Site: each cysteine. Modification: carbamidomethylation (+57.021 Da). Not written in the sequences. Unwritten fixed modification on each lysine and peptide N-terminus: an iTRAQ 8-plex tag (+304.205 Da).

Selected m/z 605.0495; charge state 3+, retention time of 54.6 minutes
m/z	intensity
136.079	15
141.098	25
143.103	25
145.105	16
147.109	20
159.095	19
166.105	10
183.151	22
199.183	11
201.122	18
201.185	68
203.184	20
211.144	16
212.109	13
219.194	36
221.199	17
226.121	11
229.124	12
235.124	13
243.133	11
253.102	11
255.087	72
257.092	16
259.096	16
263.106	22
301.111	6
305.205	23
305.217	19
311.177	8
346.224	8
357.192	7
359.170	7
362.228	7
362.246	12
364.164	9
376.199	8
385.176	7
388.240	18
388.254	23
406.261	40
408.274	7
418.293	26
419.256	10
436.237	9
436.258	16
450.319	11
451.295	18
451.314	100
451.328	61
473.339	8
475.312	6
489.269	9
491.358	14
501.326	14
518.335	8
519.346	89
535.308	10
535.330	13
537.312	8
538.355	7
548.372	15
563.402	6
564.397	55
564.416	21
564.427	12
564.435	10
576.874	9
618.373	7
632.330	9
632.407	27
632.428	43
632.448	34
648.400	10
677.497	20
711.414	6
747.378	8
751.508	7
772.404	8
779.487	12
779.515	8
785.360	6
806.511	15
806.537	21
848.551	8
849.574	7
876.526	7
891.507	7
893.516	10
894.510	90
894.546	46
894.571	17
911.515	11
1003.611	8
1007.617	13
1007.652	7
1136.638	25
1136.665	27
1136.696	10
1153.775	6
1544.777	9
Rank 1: TLLFDIELLK
Reliability: very high
Modifications: only the fixed ones; Calculated mass: 1812.1222 Da; Matched intensity: 30%; Cleavages seen: 9 of 9; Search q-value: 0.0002; Measured neutral mass: 1812.127 Da
Ion assignments:
ion	m/z
y1	451.314
y2	564.397
y3	677.497
y4	806.537
b1	406.261
b2	519.346
b3	632.428
b4	779.487
b5	894.510
b6	1007.617
b7	1136.638
b2-H2O	501.326
b5-H2O	876.526
a2	491.358
int LLFD	489.269

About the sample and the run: Sample organism: Arachis hypogaea. Experimental condition: run type: fraction series; material: shell; extract: high-pH reversed-phase peptide fraction; itraq channels: mixed treatment conditions. Digestion protease: trypsin. The experiment used TripleTOF 5600 as its mass spectrometer.